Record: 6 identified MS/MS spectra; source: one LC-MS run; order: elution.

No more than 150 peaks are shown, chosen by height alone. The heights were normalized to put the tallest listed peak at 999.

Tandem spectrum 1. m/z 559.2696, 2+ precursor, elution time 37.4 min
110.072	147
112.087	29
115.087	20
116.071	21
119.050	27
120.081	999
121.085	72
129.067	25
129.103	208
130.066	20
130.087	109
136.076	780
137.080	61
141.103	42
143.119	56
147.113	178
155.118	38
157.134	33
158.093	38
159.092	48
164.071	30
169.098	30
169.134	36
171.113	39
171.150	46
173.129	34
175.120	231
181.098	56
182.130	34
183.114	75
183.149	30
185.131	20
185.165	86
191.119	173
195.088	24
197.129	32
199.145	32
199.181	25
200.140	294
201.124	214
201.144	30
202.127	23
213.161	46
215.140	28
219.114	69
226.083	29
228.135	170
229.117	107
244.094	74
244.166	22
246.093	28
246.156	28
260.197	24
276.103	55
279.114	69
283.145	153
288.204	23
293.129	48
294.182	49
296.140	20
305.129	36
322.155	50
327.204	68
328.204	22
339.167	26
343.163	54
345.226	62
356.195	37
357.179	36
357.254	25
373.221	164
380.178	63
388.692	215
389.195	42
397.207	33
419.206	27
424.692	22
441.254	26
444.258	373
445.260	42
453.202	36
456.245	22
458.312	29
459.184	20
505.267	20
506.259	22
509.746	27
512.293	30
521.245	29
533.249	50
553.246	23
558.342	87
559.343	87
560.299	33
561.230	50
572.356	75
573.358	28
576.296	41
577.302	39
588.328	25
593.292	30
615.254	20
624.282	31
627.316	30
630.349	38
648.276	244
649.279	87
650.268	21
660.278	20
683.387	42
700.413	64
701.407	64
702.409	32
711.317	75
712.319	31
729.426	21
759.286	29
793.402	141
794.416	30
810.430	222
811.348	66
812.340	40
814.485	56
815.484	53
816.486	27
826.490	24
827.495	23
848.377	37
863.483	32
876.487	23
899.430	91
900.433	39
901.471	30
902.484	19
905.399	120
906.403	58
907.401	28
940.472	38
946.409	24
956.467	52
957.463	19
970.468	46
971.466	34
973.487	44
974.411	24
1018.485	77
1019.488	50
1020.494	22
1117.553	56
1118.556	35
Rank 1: FAGSQDAFFK
Posterior probability: 99%
Modified residues: none
Intensity explained: 21%
Cleavages seen: 7 of 9
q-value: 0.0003
Order not shown by the fragments: G3-Q5
Peaks accounted for: imm. F at 120.08, imm. F isotope at 121.09, y(1)-H2O+ at 129.10, y(1)-NH3+ at 130.09, y(1)+ at 147.11, a(2)+ at 191.12, b(2)+ at 219.11, y(2)+ at 294.18, y(3)+ at 441.25, y(4)+ at 512.29, y(5)+ at 627.32, y(8)+ at 899.43, y(8)+ isotope at 900.43, y(9)+ at 970.47, y(9)+ isotope at 971.47

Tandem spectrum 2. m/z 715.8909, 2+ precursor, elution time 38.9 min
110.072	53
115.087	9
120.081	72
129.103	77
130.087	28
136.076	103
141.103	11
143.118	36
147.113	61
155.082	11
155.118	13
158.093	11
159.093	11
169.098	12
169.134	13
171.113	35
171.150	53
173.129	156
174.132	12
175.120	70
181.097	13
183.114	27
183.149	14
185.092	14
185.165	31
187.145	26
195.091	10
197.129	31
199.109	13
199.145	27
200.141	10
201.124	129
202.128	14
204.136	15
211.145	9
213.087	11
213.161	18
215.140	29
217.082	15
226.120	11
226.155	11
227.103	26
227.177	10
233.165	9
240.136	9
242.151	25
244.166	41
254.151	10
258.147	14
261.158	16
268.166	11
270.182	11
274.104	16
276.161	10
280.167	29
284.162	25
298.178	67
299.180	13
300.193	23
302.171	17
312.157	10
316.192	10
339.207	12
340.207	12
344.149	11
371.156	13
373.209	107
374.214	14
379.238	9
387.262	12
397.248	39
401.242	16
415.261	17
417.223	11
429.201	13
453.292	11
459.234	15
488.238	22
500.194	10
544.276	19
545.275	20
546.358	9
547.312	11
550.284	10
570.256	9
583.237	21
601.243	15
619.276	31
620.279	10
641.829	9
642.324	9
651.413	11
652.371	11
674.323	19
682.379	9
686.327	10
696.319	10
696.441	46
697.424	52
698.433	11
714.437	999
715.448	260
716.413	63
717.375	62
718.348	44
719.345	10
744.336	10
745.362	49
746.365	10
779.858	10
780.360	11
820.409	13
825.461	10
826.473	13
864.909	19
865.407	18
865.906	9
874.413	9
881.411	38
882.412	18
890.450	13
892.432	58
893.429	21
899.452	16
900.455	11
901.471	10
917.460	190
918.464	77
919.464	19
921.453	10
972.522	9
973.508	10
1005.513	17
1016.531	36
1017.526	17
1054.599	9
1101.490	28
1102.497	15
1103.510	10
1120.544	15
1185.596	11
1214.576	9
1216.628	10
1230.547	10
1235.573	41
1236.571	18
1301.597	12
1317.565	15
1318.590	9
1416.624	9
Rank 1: ITTVVPGTDETIGK
Posterior probability: 99%
Modified residues: none
Intensity explained: 20%
Cleavages seen: 8 of 13
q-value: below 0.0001
Order not shown by the fragments: I1-T2, G7-D9, E10-I12
Peaks accounted for: y(1)-H2O+ at 129.10, y(1)-NH3+ at 130.09, y(1)+ at 147.11, a(2)+ at 187.15, b(2)-H2O+ at 197.13, y(2)+ at 204.14, b(2)+ at 215.14, int(VPG) at 254.15, int(GTD) at 274.10, int(TTV-H2O) at 284.16, b(3)-H2O+ at 298.18, b(3)-H2O+ isotope at 299.18, y(3)-NH3+ at 300.19, int(TTV) at 302.17, b(3)+ at 316.19, int(PGTD) at 371.16, a(4)+ at 387.26, b(4)-H2O+ at 397.25, y(4)-NH3+ at 401.24, b(4)+ at 415.26, y(9)++ at 459.23, y(5)+ at 547.31, y(8)+ at 820.41, y(9)-H2O+ at 899.45, y(9)-H2O+ isotope at 900.46, y(9)+ at 917.46, y(9)+ isotope at 918.46, y(9)+ 2nd isotope at 919.46, y(10)+ at 1016.53, y(10)+ isotope at 1017.53

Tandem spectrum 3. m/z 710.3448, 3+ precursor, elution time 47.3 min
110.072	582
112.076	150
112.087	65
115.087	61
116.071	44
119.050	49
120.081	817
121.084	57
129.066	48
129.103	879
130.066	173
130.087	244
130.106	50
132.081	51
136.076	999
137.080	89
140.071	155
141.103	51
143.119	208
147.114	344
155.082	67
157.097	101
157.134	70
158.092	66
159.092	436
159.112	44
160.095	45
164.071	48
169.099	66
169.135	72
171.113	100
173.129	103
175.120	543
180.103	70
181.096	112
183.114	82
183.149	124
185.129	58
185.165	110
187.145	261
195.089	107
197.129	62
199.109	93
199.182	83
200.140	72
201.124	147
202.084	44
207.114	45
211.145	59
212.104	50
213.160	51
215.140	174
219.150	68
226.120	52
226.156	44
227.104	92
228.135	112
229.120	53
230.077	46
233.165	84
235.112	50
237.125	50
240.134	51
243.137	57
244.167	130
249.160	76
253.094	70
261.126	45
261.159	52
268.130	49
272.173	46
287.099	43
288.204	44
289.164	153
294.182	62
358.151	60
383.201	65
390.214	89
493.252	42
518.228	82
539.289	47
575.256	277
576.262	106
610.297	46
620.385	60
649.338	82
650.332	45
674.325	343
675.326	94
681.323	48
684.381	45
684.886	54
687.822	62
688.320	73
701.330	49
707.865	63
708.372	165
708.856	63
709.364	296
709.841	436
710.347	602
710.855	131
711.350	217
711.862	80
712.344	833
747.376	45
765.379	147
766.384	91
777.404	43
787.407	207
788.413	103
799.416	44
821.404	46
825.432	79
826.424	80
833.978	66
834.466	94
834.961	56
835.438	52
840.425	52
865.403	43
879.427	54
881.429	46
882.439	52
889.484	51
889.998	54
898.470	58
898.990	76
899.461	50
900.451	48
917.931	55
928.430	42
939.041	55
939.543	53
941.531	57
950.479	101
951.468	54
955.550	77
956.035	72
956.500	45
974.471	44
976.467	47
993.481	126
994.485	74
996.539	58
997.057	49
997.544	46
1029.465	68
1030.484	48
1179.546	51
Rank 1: AGHAGVTLGDNWYIVGGGDNR
Posterior probability: 90%
Modified residues: none
Intensity explained: 31%
Cleavages seen: 11 of 20
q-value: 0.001
Order not shown by the fragments: A1-G2, H3-V6, T7-D10, G17-D19
Peaks accounted for: imm. H at 110.07, imm. R-NH3 at 112.09, b(2)+ at 129.07, imm. Y at 136.08, imm. Y isotope at 137.08, y(1)-NH3+ at 158.09, imm. W at 159.09, imm. W isotope at 160.10, y(1)+ at 175.12, int(AGV) at 228.14, int(GGD) at 230.08, int(GDN) at 287.10, y(2)+ at 289.16, b(6)+ at 493.25, y(5)+ at 518.23, y(6)+ at 575.26, y(6)+ isotope at 576.26, y(7)+ at 674.33, y(7)+ isotope at 675.33, prec+++ at 710.35, y(8)+ at 787.41, y(8)+ isotope at 788.41, b(10)+ at 879.43, y(9)+ at 950.48, b(11)+ at 993.48, b(11)+ isotope at 994.49, b(12)+ at 1179.55

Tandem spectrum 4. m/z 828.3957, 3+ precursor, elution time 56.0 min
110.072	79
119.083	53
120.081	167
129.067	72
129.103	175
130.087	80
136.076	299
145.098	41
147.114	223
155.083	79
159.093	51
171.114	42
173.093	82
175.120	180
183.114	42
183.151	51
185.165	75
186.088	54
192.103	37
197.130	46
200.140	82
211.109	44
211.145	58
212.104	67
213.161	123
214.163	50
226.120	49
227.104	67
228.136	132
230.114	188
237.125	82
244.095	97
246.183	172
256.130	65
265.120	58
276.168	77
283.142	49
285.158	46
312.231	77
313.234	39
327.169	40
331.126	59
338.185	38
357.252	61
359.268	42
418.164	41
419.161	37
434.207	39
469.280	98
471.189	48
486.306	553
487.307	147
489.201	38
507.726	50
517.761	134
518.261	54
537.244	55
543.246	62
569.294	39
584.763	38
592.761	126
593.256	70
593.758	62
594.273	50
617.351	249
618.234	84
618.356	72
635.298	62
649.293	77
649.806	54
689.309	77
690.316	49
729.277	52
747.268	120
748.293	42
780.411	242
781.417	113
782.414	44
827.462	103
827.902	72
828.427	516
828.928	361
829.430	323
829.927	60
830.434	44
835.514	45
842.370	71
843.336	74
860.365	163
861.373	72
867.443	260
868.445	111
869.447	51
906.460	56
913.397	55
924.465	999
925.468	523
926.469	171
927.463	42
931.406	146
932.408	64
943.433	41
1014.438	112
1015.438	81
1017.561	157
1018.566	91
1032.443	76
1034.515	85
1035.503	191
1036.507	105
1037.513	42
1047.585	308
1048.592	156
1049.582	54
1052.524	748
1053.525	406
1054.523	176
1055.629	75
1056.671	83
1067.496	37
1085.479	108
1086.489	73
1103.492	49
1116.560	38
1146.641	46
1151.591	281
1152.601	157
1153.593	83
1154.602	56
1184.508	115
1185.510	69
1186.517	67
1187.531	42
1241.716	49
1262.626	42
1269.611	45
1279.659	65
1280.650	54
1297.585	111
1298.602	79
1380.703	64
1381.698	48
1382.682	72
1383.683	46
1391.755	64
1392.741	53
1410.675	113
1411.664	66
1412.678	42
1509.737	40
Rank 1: AGDSSAEELATATQVQGSYMPITR
Posterior probability: 99%
Modified residues: none
Intensity explained: 56%
Cleavages seen: 20 of 23
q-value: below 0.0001
Order not shown by the fragments: A1-G2, E8-L9, P21-I22
Peaks accounted for: b(2)+ at 129.07, imm. Y at 136.08, int(AT-CO) at 145.10, int(AT-H2O) at 155.08, int(AT) at 173.09, y(1)+ at 175.12, int(PI-CO) at 183.15, int(QG) at 186.09, int(QV-CO) at 200.14, int(PI) at 211.15, int(TQ-H2O) at 212.10, int(QV) at 228.14, int(TQ) at 230.11, b(3)+ at 244.10, y(2)+ at 276.17, int(VQG) at 285.16, b(4)+ at 331.13, b(5)+ at 418.16, y(4)-NH3+ at 469.28, b(6)-H2O+ at 471.19, y(4)+ at 486.31, y(4)+ isotope at 487.31, b(6)+ at 489.20, y(9)-H2O++ at 517.76, y(9)-H2O++ isotope at 518.26, y(5)+ at 617.35, b(7)+ at 618.23, y(5)+ isotope at 618.36, b(8)-H2O+ at 729.28, y(6)+ at 780.41, y(6)+ isotope at 781.42, y(6)+ 2nd isotope at 782.41, b(9)+ at 860.37, b(9)+ isotope at 861.37, y(7)+ at 867.44, y(7)+ isotope at 868.45, y(7)+ 2nd isotope at 869.45, y(8)-H2O+ at 906.46, b(10)-H2O+ at 913.40, y(8)+ at 924.47, y(8)+ isotope at 925.47, y(8)+ 2nd isotope at 926.47, b(10)+ at 931.41, b(10)+ isotope at 932.41, b(11)-H2O+ at 1014.44, b(11)-H2O+ isotope at 1015.44, b(11)+ at 1032.44, y(9)-H2O+ at 1034.52, y(9)-NH3+ at 1035.50, y(9)-NH3+ isotope at 1036.51, y(9)-NH3+ 2nd isotope at 1037.51, y(9)+ at 1052.52, y(9)+ isotope at 1053.53, y(9)+ 2nd isotope at 1054.52, b(12)-H2O+ at 1085.48, b(12)-H2O+ isotope at 1086.49, b(12)+ at 1103.49, y(10)+ at 1151.59, y(10)+ isotope at 1152.60, y(11)-NH3+ at 1262.63, y(11)+ at 1279.66, y(12)+ at 1380.70, y(12)+ isotope at 1381.70

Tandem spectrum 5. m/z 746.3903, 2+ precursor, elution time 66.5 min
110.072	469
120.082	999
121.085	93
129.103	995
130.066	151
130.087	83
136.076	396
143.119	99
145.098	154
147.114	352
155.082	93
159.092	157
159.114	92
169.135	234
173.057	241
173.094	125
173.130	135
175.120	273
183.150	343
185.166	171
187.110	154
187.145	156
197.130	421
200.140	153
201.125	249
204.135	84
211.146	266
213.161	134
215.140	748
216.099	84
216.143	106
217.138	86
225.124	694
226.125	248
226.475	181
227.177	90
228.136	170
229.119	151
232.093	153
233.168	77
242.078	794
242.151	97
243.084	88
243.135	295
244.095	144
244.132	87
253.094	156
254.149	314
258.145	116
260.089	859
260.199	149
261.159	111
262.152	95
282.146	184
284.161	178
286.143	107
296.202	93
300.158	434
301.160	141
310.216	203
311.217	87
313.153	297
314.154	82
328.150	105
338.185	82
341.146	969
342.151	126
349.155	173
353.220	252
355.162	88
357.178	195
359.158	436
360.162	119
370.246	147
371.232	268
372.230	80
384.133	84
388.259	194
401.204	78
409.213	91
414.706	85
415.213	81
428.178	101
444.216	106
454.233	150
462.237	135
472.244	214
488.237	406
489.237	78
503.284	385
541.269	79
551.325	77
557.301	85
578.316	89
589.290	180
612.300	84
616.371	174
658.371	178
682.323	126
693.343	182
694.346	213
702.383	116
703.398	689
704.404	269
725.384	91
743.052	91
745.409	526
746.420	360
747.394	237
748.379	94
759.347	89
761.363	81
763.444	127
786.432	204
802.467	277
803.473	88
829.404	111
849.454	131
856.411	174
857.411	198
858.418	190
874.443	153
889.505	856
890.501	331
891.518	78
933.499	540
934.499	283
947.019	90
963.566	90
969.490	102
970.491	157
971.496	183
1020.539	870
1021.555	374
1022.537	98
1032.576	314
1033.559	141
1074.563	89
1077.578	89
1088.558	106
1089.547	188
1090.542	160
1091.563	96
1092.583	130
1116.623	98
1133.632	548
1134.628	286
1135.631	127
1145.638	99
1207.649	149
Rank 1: DGSVLMSVSLDQLK
Posterior probability: 99%
Modified residues: none
Intensity explained: 36%
Cleavages seen: 12 of 13
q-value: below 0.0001
Order not shown by the fragments: D1-G2
Peaks accounted for: y(1)-H2O+ at 129.10, y(1)-NH3+ at 130.09, y(1)+ at 147.11, b(2)+ at 173.06, a(3)+ at 232.09, b(3)-H2O+ at 242.08, b(3)-H2O+ isotope at 243.08, int(GSV) at 244.13, b(3)+ at 260.09, y(2)+ at 260.20, b(4)-H2O+ at 341.15, b(4)-H2O+ isotope at 342.15, int(LDQ) at 357.18, b(4)+ at 359.16, b(4)+ isotope at 360.16, y(3)-H2O+ at 370.25, y(3)-NH3+ at 371.23, y(3)+ at 388.26, b(5)-H2O+ at 454.23, b(5)+ at 472.24, y(4)+ at 503.28, y(5)+ at 616.37, y(6)+ at 703.40, y(6)+ isotope at 704.40, y(7)+ at 802.47, y(7)+ isotope at 803.47, y(8)+ at 889.51, y(8)+ isotope at 890.50, b(10)-H2O+ at 971.50, y(9)+ at 1020.54, y(10)+ at 1133.63, y(10)+ isotope at 1134.63, y(10)+ 2nd isotope at 1135.63

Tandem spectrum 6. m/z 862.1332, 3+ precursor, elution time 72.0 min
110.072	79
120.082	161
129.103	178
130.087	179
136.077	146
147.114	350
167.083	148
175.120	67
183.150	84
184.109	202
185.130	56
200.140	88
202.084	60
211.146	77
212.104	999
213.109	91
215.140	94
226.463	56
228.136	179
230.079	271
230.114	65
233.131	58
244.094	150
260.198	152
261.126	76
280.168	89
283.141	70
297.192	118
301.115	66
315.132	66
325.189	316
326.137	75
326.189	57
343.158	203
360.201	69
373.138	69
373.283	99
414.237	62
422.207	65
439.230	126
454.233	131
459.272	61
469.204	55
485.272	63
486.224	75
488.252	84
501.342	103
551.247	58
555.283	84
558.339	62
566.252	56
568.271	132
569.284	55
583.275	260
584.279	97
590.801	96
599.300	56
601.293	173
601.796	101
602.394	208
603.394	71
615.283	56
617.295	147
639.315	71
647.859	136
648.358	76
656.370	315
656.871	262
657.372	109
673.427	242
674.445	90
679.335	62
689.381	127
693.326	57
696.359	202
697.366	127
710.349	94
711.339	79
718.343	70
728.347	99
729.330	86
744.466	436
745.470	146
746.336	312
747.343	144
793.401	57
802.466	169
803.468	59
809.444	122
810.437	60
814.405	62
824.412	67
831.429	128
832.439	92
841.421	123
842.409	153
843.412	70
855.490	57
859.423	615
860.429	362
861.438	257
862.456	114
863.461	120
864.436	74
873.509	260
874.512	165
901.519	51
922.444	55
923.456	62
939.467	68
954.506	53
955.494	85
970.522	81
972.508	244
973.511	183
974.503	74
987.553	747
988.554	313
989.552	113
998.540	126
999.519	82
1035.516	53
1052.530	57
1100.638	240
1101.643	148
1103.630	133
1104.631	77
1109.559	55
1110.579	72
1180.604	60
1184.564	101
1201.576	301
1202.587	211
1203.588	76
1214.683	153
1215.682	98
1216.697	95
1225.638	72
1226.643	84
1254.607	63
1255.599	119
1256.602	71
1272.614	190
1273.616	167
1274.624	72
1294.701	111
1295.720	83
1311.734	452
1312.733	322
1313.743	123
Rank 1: ALVDRVPDENASTITTVLMVVGAGR
Posterior probability: 90%
Modified residues: none
Intensity explained: 6%
Cleavages seen: 10 of 24
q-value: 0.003
Order not shown by the fragments: A1-L2, V3-N10, S12-I14, T15-V17, G22-G24
Peaks accounted for: y(1)+ at 175.12, b(2)+ at 185.13, y(4)+ at 360.20, y(5)+ at 459.27, b(10)++ at 555.28, y(6)+ at 558.34, b(11)++ at 590.80, y(7)+ at 689.38, y(8)+ at 802.47, y(8)+ isotope at 803.47, y(11)+ at 1103.63, y(11)+ isotope at 1104.63, b(10)+ at 1109.56, b(11)+ at 1180.60
Looks chimeric with: YPLNEEILNDAPNINEAATQLIK [z=3] - y(1)+ at 147.11, y(2)+ at 260.20, b(2)+ at 261.13, y(3)+ at 373.28, b(4)+ at 488.25, y(4)+ at 501.34, y(5)+ at 602.39, b(5)+ at 617.30, y(6)+ at 673.43, y(7)+ at 744.47, b(6)+ at 746.34, b(7)+ at 859.42, y(8)+ at 873.51, b(8)+ at 972.51, y(9)+ at 987.55, y(10)+ at 1100.64, b(10)+ at 1201.58, y(11)+ at 1214.68, b(11)+ at 1272.61, y(12)+ at 1311.73

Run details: Enzymatic digestion was performed using trypsin. Fragmentation = HCD.